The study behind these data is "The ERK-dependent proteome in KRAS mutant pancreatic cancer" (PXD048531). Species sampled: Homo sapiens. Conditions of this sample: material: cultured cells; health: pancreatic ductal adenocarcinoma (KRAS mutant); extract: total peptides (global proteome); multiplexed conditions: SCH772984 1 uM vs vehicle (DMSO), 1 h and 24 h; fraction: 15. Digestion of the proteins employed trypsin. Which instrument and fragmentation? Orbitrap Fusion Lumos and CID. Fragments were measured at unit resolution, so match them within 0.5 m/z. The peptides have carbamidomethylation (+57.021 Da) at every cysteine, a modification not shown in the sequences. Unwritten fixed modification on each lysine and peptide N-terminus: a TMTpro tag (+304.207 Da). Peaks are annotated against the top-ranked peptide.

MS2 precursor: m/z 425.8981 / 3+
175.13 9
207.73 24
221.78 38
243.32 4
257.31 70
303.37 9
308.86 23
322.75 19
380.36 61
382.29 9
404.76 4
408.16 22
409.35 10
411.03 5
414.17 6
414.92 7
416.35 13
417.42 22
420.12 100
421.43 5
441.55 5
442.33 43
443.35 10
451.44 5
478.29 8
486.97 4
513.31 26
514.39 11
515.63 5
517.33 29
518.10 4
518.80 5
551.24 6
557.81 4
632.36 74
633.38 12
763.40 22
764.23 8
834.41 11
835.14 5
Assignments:
y1	175.13
b1(2+)	221.78
b2(2+)	257.31
y2	303.37
b3(2+)	322.75
b4(2+)	380.36
y6(2+)	382.29
y3	416.35
prec-18(3+)	420.12
b1	442.33
b1 M+1	443.35
b6-18(2+)	478.29
b2	513.31
b2 M+1	514.39
y4	517.33
b7(2+)	551.24
y5	632.36
y5 M+1	633.38
y6	763.40
y6 M+1	764.23
y7	834.41
Candidate sequences:
#1 HAMDTLQR | 99%
Modifications: only the fixed ones
Mass error: -0.1 ppm
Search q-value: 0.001
From protein: Metastasis-associated protein MTA2 (MTA2, O94776)
Termini: one end was not made by the enzyme